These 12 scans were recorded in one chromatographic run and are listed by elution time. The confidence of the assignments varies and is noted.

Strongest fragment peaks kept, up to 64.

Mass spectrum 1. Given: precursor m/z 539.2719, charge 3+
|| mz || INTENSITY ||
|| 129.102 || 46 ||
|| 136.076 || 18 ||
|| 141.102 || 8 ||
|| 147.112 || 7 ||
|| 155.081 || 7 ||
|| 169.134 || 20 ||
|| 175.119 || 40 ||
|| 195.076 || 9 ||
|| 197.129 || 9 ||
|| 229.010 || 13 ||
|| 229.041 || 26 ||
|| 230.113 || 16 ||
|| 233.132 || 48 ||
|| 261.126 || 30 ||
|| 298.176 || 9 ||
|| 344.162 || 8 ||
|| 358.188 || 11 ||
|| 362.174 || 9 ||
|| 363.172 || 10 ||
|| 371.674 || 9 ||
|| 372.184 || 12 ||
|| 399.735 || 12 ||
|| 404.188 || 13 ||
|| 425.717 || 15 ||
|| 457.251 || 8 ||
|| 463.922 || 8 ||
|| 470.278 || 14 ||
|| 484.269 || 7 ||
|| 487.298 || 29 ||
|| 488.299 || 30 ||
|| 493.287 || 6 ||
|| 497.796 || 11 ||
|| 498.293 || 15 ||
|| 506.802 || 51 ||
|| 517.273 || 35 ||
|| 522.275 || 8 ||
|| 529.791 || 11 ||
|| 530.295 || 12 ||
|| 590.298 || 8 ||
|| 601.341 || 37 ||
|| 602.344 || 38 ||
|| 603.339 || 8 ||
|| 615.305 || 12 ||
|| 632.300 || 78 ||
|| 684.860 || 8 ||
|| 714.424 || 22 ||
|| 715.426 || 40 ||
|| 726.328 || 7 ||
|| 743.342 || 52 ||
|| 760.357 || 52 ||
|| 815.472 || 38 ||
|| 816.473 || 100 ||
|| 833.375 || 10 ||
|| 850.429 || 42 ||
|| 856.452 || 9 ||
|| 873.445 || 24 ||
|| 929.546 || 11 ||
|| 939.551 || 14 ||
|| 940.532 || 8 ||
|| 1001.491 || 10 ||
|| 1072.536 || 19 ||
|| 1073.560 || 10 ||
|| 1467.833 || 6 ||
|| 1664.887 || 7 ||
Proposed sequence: TQEK[Carbamidomethyl]AQLQDLNDR, toss-up / TQE[Carbamidomethyl]KAQLQDLNDR, long shot
The site of the modification is ambiguous.
Peak assignments, taking the likeliest candidate:
- y1, 175.119
- b2, 230.113
- y6-H2O++, 371.674
- b6++, 372.184
- y3, 404.188
- y4, 517.273
- b5, 615.305
- y5, 632.300
- y6, 760.357
- b7, 856.452
- y7, 873.445
- y8, 1001.491
- y9, 1072.536

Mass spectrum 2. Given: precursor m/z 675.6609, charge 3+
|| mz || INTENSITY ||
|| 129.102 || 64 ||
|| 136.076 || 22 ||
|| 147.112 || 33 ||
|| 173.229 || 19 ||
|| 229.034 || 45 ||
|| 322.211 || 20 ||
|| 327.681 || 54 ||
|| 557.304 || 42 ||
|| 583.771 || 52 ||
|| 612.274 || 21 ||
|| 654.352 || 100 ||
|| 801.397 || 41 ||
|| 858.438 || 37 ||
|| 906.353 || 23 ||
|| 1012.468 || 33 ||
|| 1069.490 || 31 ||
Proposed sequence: KSSEGGVGVGPGGGDEPPTSPR as its M+1 isotope, very likely
Mods: none
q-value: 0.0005
Order not shown by the fragments: K1-V9, G13-E16, P18-R22
Peak assignments:
- y6++, 327.681
- y5, 557.304
- y12++, 583.771
- y13++, 612.274
- y6, 654.352
- b9, 801.397
- b10, 858.438
- y10, 1012.468
- y11, 1069.490

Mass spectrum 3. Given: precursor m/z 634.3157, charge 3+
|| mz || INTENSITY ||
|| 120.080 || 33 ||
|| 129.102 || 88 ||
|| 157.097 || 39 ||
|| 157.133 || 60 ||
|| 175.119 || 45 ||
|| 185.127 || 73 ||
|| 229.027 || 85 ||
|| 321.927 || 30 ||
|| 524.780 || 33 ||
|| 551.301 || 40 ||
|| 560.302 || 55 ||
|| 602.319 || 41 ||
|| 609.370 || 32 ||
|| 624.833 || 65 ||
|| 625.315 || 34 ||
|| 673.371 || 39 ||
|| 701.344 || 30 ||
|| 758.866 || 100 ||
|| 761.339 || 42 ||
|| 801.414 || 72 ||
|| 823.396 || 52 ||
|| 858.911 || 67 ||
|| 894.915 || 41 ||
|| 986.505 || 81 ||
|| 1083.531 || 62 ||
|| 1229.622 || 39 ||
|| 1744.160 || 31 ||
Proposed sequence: LAAEDATNEK[Carbamidomethyl]QALQGER, toss-up / LAAEDATNE[Carbamidomethyl]KQALQGER, long shot
The site of the modification is ambiguous.
Peak assignments, taking the likeliest candidate:
- a2, 157.133
- y1, 175.119
- b2, 185.127
- y5, 602.319
- y6, 673.371
- y12++, 701.344
- y13++, 758.866
- y7, 801.414
- y14++, 823.396
- y15++, 858.911
- y10, 1229.622

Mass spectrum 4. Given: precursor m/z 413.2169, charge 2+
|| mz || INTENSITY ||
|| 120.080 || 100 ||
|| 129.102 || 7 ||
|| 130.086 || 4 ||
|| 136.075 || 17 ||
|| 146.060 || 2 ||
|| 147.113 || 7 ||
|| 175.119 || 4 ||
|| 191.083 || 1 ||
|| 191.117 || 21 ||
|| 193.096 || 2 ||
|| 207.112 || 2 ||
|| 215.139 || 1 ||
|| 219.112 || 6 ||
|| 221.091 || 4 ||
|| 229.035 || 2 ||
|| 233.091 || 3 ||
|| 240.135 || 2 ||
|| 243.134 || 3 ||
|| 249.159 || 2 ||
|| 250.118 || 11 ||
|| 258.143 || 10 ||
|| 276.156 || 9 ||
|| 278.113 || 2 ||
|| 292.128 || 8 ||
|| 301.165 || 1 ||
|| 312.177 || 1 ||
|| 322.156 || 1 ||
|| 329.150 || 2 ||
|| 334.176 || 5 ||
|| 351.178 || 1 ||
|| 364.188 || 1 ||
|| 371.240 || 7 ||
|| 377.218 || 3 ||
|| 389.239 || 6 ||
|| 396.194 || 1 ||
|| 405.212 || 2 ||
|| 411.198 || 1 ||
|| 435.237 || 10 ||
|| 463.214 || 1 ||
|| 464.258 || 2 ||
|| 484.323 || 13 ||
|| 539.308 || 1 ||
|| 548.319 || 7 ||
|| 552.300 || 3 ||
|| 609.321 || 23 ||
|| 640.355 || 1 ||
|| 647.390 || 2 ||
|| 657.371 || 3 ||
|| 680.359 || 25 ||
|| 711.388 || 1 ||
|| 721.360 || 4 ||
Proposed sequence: YGGLLM[Oxidation]R, likely
Peak assignments:
- imm(Y), 136.075
- y1, 175.119
- a2, 193.096
- b2, 221.091
- a3, 250.118
- b3, 278.113
- y2, 322.156
- y3-CH4SO, 371.240
- y3, 435.237
- y4-CH4SO, 484.323
- y4, 548.319

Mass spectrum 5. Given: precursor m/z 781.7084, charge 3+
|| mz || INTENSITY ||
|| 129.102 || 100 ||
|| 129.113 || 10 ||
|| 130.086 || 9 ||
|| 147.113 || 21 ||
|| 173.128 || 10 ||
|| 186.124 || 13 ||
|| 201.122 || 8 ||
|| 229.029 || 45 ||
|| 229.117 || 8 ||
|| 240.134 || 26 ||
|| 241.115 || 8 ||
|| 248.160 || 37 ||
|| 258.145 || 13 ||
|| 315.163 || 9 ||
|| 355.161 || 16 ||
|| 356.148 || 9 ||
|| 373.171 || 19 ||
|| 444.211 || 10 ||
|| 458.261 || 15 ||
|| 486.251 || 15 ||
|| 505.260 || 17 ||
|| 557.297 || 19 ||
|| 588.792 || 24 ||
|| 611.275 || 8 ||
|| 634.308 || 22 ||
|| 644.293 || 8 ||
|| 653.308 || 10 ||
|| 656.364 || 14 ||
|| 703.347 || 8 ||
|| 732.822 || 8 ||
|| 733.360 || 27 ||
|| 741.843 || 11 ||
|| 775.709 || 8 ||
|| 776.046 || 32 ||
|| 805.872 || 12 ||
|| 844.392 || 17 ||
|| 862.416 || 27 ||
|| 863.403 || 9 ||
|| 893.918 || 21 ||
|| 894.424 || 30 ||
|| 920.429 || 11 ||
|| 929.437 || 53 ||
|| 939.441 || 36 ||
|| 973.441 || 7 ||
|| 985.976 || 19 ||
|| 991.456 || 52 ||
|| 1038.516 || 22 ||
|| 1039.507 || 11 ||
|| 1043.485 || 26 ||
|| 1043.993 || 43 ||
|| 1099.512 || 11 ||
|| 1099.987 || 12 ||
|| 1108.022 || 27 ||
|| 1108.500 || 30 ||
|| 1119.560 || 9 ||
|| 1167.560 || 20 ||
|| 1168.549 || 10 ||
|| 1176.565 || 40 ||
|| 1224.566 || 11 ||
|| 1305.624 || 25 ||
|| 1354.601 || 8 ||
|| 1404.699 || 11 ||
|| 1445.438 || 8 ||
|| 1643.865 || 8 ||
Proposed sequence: KEDIAVN[Ammonia-loss]GEVEGKEEVEQETK, likely
Peak assignments:
- y1-H2O, 129.102
- y1-NH3, 130.086
- y1, 147.113
- GK internal, 186.124
- DI-CO internal, 201.122
- DI internal, 229.117
- b2-H2O, 240.134
- b2-NH3, 241.115
- y2, 248.160
- b2, 258.145
- b3-H2O, 355.161
- b3-NH3, 356.148
- b3, 373.171
- EGKE internal, 444.211
- a4, 458.261
- b4, 486.251
- y4, 505.260
- b5, 557.297
- y10++, 588.792
- y5, 634.308
- y11++, 653.308
- b6, 656.364
- y6, 733.360
- precursor-H2O+++, 775.709
- precursor-NH3+++, 776.046
- b15++, 805.872
- y15++, 844.392
- y7, 862.416
- y16++, 893.918
- y16++ isotope, 894.424
- y17-H2O++, 920.429
- y17++, 929.437
- b9, 939.441
- y8-H2O, 973.441
- y18++, 985.976
- y8, 991.456
- b10, 1038.516
- y19++, 1043.485
- y19++ isotope, 1043.993
- y20-NH3++, 1099.512
- y20++, 1108.022
- y9, 1119.560
- b11, 1167.560
- y10, 1176.565
- b12, 1224.566
- y11, 1305.624
- y12, 1404.699

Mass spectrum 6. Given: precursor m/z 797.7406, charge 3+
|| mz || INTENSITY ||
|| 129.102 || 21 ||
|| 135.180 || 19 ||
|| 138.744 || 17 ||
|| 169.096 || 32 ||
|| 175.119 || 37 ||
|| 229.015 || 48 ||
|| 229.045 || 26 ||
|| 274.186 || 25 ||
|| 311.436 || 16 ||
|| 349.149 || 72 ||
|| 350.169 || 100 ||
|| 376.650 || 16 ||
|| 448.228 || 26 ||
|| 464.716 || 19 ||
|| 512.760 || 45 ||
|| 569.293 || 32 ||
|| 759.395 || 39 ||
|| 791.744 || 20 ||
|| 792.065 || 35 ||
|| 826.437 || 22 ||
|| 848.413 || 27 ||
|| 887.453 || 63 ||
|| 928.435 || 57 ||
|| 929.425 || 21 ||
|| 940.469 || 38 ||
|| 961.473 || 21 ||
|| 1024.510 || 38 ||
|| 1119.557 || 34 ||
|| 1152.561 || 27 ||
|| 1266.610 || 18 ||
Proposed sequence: ARLELNENPDTLHQDIQEVR as its M+1 isotope, very likely
Mods: none
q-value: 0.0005
Order not shown by the fragments: A1-E7, P9-D10, D15-E18
Peak assignments:
- y1, 175.119
- y2, 274.186
- y8++, 512.760
- y9++, 569.293
- y6, 759.395
- b7, 826.437
- y7, 887.453
- b8, 940.469
- y8, 1024.510
- b10, 1152.561

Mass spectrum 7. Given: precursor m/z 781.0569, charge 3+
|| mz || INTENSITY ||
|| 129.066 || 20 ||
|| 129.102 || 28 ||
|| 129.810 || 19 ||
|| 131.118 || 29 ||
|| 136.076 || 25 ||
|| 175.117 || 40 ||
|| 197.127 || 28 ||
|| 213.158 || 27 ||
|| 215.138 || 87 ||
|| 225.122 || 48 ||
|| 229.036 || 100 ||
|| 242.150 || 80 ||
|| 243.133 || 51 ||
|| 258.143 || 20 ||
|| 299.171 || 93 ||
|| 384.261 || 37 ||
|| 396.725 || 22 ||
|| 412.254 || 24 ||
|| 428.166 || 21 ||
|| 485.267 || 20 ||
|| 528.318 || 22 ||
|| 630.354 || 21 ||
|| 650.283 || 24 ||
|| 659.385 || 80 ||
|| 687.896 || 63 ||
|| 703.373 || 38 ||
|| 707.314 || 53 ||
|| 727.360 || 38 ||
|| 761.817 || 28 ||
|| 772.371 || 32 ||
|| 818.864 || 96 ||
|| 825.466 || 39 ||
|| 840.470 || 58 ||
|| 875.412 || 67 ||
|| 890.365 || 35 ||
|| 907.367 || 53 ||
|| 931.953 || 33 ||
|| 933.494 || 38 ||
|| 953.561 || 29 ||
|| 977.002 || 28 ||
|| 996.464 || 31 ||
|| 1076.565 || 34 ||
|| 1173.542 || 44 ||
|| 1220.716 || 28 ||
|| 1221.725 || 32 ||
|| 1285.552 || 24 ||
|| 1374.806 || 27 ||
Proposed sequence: SEGNSSEFQGPPGLLSGPAPQKR as its M+1 isotope, very likely
Mods: none
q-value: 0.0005
Order not shown by the fragments: S1-N4, S6-E7, F8-Q9, P12-L14, S16-A19, P20-K22
Peak assignments:
- y1, 175.117
- LSG internal, 258.143
- y4, 528.318
- y13++, 659.385
- y14++, 687.896
- y16++, 825.466
- y8, 840.470
- y18++, 933.494
- y9, 953.561
- y19++, 977.002
- y12, 1220.716
- y12 isotope, 1221.725
- y14, 1374.806

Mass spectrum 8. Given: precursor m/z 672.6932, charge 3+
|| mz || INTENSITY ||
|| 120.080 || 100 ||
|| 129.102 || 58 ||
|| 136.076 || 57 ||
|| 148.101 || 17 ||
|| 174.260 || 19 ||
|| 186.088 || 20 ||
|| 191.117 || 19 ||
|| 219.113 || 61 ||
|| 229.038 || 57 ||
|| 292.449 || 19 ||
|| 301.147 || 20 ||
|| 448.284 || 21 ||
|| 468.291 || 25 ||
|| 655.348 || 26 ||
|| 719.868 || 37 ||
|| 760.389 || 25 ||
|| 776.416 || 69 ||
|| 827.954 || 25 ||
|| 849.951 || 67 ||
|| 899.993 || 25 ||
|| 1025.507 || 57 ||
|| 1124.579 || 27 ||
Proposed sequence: FAVFIEK[Carbamidomethyl]VHQLETQNR, likely
Peak assignments:
- imm(F), 120.080
- a2, 191.117
- b2, 219.113
- y10++, 655.348
- y11++, 719.868
- y6, 760.389
- y12++, 776.416
- y13++, 849.951
- y8, 1025.507
- y9, 1124.579

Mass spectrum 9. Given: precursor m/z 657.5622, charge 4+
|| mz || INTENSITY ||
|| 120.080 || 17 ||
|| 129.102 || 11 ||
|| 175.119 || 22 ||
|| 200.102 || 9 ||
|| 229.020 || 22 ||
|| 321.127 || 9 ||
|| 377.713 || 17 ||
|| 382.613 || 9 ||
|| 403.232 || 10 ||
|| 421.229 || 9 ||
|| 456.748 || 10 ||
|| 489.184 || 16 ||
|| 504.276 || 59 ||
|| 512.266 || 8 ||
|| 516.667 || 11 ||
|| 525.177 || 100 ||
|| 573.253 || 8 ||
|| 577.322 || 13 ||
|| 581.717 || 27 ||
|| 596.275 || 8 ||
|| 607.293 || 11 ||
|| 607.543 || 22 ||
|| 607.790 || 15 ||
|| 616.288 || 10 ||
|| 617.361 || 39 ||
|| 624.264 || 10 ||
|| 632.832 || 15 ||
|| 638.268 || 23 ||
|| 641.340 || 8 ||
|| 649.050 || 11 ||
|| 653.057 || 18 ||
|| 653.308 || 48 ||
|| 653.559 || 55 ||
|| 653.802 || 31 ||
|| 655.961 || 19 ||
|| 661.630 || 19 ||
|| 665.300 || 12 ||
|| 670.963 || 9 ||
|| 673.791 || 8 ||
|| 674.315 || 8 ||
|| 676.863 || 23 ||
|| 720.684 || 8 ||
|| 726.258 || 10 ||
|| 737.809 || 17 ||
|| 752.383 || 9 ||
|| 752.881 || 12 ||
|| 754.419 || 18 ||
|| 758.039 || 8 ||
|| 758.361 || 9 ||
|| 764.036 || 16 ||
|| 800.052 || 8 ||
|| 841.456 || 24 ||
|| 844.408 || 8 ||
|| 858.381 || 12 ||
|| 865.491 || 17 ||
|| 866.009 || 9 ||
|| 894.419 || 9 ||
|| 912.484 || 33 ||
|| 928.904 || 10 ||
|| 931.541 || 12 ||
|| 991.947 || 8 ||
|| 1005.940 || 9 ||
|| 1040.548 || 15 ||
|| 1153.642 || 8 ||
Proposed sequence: SNHEEEVADLLAQIQASHITVER, carrying a calcium ion in place of two protons (+37.947 Da) at an undetermined site, very likely
Peak assignments:
- y1, 175.119
- AQ internal, 200.102
- b3-H2O, 321.127
- y6++, 377.713
- y3, 403.232
- y7++, 421.229
- y8++, 456.748
- y4, 504.276
- y9-NH3++, 512.266
- b9-NH3++, 516.667
- b9++, 525.177
- y10++, 577.322
- b10++, 581.717
- y21++++, 607.293
- y21++++ isotope, 607.543
- y21++++ 2nd isotope, 607.790
- y5, 617.361
- y11-NH3++, 632.832
- b11++, 638.268
- y11++, 641.340
- precursor-H2O++++, 653.057
- precursor-NH3++++, 653.308
- precursor-NH3++++ isotope, 653.559
- b18+++, 670.963
- b12++, 673.791
- y12++, 676.863
- y19+++, 720.684
- b6, 726.258
- b13++, 737.809
- y6, 754.419
- y7, 841.456
- b15++, 858.381
- y8, 912.484
- b17-NH3++, 928.904
- b18++, 1005.940
- y9, 1040.548
- y10, 1153.642

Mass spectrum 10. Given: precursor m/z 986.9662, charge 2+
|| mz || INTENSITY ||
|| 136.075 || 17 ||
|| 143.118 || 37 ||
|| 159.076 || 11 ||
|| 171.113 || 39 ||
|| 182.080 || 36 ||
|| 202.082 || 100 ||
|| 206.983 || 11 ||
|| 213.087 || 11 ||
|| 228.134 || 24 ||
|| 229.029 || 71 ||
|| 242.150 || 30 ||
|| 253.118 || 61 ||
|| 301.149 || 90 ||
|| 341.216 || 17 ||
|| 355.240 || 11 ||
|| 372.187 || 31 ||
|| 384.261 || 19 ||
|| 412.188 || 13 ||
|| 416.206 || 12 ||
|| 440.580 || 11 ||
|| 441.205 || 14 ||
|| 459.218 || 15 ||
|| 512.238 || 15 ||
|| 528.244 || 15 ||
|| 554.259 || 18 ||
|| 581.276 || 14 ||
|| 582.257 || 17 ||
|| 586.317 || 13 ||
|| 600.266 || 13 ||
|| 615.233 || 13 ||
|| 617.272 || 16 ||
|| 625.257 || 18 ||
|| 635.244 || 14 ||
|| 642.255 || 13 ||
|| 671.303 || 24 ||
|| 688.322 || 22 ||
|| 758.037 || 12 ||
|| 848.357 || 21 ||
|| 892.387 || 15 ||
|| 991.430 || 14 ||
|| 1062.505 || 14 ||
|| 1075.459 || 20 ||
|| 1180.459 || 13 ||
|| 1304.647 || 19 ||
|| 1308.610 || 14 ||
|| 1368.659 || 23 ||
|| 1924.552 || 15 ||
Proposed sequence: SNVASSAAC[Carbamidomethyl]SSASSLGLGLAY, very likely
Mods: carbamidomethylation on C9
Error: -1.5 ppm
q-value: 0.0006
Peptide ends: one end was not made by the enzyme
Order not shown by the fragments: S1-N2, S6-A8, S10-L19
Peak assignments:
- imm(Y), 136.075
- VA-CO internal, 143.118
- AS internal, 159.076
- VA internal, 171.113
- y1, 182.080
- b2, 202.082
- GLG internal, 228.134
- GLA internal, 242.150
- y2, 253.118
- b3, 301.149
- LGLG internal, 341.216
- b4, 372.187
- b5-H2O, 441.205
- b5, 459.218
- b6-H2O, 528.244
- b7-NH3, 600.266
- b8-NH3, 671.303
- b8, 688.322
- b9, 848.357

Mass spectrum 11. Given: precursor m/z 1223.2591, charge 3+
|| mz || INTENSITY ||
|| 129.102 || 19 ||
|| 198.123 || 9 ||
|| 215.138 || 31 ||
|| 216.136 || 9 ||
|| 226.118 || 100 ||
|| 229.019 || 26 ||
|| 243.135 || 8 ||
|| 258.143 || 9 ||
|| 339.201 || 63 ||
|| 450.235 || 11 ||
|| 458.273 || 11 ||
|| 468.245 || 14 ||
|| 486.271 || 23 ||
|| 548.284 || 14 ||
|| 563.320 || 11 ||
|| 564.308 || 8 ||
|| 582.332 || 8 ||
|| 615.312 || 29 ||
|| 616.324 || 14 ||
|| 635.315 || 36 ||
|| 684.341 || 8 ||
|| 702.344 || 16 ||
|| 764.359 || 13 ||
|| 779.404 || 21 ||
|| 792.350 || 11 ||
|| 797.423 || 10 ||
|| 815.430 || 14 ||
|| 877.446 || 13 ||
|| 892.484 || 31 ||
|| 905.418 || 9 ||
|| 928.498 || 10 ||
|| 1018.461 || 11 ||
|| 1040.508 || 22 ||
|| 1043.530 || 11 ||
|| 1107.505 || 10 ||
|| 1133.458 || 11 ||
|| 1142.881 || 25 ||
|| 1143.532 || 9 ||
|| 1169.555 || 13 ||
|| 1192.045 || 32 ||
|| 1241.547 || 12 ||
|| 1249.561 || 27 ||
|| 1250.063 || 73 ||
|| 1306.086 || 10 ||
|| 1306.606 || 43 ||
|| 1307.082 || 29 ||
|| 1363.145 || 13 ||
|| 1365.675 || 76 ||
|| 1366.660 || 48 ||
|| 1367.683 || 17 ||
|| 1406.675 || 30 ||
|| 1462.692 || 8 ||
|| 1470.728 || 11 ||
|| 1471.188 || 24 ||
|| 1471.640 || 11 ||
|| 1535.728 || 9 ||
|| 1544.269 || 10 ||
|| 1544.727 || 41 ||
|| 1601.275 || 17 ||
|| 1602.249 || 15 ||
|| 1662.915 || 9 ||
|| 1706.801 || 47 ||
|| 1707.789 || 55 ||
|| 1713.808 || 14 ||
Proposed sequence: EIPQLFESLLN[Deamidated]GLMC[Carbamidomethyl]SKPEDPVEYLESC[Carbamidomethyl]LQK, very likely
Mods: deamidation on N11, carbamidomethylation on C15 and carbamidomethylation on C28
Error: +1.3 ppm
Order not shown by the fragments: E1-I2, P3-Q4, L5-L9, G12-K17, P18-D20, P21-V22, C28-K31
Peak assignments:
- y1-H2O, 129.102
- a2, 215.138
- b2, 243.135
- y2-NH3, 258.143
- IPQ internal, 339.201
- b4-H2O, 450.235
- b4, 468.245
- PQLF internal, 486.271
- y4, 548.284
- b5-H2O, 563.320
- b5-NH3, 564.308
- PQLFE internal, 615.312
- y5, 635.315
- PQLFES internal, 702.344
- y6, 764.359
- y7, 877.446
- y8, 1040.508
- b20-NH3++, 1143.532
- y9, 1169.555
- y20++, 1192.045
- y21++, 1249.561
- y21++ isotope, 1250.063
- y22++, 1306.086
- y11, 1365.675
- y12-H2O, 1462.692
- y26-NH3++, 1535.728
- y14, 1706.801

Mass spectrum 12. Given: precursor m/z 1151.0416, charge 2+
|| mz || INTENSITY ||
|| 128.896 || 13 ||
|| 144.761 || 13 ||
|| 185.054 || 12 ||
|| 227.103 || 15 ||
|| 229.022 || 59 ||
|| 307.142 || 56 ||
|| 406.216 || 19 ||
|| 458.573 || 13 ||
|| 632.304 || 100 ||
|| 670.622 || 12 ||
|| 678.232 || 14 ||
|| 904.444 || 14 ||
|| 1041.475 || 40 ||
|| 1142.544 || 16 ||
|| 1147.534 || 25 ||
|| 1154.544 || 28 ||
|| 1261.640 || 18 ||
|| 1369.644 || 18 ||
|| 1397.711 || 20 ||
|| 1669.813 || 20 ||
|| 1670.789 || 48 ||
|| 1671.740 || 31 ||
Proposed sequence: C[Pyro-carbamidomethyl]YLEELLHILTDADPEVC[Carbamidomethyl]K, long shot
Peak assignments:
- PE internal, 227.103
- y2, 307.142
- y3, 406.216
- y5, 632.304
- b5, 678.232
- b8, 1041.475
- precursor-NH3++, 1142.544
- y10, 1147.534
- b9, 1154.544

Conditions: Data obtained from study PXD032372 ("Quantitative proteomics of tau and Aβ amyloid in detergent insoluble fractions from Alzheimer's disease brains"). The sample under study is from Homo sapiens. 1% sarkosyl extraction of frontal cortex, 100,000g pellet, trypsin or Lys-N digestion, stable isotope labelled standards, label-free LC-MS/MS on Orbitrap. Experimental condition: material: frontal cortex; clinical group: Alzheimer's disease. Cleaved with trypsin. Acquisition: HCD on Orbitrap Eclipse.